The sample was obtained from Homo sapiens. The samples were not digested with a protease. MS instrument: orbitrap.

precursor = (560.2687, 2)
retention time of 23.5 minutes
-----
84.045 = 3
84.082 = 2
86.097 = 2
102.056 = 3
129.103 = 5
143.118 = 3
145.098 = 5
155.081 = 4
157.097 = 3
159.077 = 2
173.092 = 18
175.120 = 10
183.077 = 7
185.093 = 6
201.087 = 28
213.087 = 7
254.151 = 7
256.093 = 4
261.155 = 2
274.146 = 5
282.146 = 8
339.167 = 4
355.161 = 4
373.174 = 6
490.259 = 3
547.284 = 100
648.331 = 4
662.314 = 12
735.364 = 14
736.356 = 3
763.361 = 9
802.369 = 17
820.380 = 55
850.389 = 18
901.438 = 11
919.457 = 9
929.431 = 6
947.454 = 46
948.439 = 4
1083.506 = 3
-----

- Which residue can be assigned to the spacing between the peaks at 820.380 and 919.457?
  For a gap of 99.077, the match is valine (V), with residue mass 99.068.

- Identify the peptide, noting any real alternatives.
  EAVGTDPSTSR (prob. 99%)

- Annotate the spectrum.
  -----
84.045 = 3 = immonium E-H2O
84.082 = 2 = unknown
86.097 = 2 = unknown
102.056 = 3 = a1+
129.103 = 5 = internal VG-CO
143.118 = 3 = unknown
145.098 = 5 = unknown
155.081 = 4 = unknown
157.097 = 3 = internal VG
159.077 = 2 = internal GT
173.092 = 18 = a2+
175.120 = 10 = y1+
183.077 = 7 = b2-H2O+
185.093 = 6 = internal PS
201.087 = 28 = b2+
213.087 = 7 = internal DP
254.151 = 7 = unknown
256.093 = 4 = unknown
261.155 = 2 = unknown
274.146 = 5 = y5++
282.146 = 8 = b3-H2O+
339.167 = 4 = b4-H2O+
355.161 = 4 = unknown
373.174 = 6 = y7-H2O++
490.259 = 3 = unknown
547.284 = 100 = y5+
648.331 = 4 = unknown
662.314 = 12 = y6+
735.364 = 14 = unknown
736.356 = 3 = unknown
763.361 = 9 = y7+
802.369 = 17 = y8-H2O+
820.380 = 55 = y8+
850.389 = 18 = unknown
901.438 = 11 = y9-H2O+
919.457 = 9 = y9+
929.431 = 6 = unknown
947.454 = 46 = unknown
948.439 = 4 = unknown
1083.506 = 3 = unknown
-----

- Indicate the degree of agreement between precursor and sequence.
  We calculate m/z 560.2675, so the error is +2.2 ppm.

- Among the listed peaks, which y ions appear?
  y1, y5, y6, y7, y8 and y9.

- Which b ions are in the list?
  b2.